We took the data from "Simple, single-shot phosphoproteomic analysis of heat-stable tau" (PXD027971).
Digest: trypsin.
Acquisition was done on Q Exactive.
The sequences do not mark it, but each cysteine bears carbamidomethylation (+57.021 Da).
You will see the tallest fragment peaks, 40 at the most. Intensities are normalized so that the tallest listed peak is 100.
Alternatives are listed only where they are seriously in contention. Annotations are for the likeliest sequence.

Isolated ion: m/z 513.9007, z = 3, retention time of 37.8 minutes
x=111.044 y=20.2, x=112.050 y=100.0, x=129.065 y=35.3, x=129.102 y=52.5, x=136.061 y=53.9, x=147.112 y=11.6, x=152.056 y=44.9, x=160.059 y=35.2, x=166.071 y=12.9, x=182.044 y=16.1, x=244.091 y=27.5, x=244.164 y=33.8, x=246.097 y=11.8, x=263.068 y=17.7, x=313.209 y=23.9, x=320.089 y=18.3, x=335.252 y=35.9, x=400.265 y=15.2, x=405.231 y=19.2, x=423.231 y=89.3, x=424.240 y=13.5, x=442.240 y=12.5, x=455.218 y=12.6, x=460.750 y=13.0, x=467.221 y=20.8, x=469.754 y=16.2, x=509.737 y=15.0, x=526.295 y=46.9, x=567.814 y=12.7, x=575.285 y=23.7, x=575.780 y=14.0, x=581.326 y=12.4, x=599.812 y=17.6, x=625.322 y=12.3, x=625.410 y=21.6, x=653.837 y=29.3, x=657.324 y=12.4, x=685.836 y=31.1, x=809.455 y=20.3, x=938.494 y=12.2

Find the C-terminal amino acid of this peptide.
Lysine (K)

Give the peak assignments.
y1 = 147.112, y2 = 244.164, y3 = 400.265, y5 = 625.410, y5 2+ = 313.209, y9 2+ = 575.285, b2 = 129.065, b3 = 244.091, y1-H2O = 129.102, y7-H3PO4 = 809.455, y7-H3PO4 2+ = 405.231, y8-H3PO4 = 938.494, y8-H3PO4 2+ = 469.754, y8-H2O 2+ = 509.737, y9-H3PO4 2+ = 526.295, y10-H3PO4 2+ = 599.812, y11-H3PO4 2+ = 657.324, y12-H3PO4 2+ = 685.836, internal GDM[Oxidation] = 320.089

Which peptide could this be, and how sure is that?
AGDM[Oxidation]LEDS[Phospho]PKRPK, very strong

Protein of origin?
Hepatoma-derived growth factor (Hdgf, Q8VHK7, Rattus norvegicus), residues 158 to 170.

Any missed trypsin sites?
Missed after K10; count 1.

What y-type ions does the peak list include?
y1, y2, y3, y5 and y9.